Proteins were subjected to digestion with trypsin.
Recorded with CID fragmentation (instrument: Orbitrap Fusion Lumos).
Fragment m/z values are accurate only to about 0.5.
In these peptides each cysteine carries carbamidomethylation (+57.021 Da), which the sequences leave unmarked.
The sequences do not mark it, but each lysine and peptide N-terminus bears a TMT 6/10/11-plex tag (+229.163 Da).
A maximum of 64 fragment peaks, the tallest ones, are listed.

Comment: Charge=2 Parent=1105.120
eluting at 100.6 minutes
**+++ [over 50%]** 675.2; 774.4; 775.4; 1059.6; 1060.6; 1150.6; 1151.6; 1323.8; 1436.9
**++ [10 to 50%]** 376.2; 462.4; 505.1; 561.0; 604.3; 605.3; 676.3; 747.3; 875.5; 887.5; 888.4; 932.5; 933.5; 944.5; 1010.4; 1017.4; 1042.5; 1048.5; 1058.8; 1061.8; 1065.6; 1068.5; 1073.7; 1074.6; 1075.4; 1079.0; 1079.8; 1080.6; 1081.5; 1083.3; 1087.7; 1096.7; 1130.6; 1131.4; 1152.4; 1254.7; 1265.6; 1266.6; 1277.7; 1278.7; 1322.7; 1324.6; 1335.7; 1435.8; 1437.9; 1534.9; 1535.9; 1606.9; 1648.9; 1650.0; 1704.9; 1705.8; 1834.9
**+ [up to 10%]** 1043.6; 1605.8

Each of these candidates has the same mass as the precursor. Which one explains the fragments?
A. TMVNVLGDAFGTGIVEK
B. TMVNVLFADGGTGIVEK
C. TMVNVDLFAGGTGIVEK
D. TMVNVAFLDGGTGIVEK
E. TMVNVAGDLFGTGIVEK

Select A (TMVNVLGDAFGTGIVEK). Ion matches (b and y): 23 for A, 17 for B, 16 for C, 15 for D and 18 for E.

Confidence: 0.99
Labelled peaks:
376.2 → y1
462.4 → b2
505.1 → y2
604.3 → y3
605.3 → y3 isotope
675.2 → b4
774.4 → y5 or b5
875.5 → y6
887.5 → b6
932.5 → y7
933.5 → y7 isotope
944.5 → b7
1042.5 → b8-NH3
1043.6 → b8-NH3 isotope
1059.6 → b8
1130.6 → b9
1150.6 → y9
1265.6 → y10
1277.7 → b10
1322.7 → y11
1435.8 → y12
1534.9 → y13
1605.8 → b14
1648.9 → y14
1704.9 → b15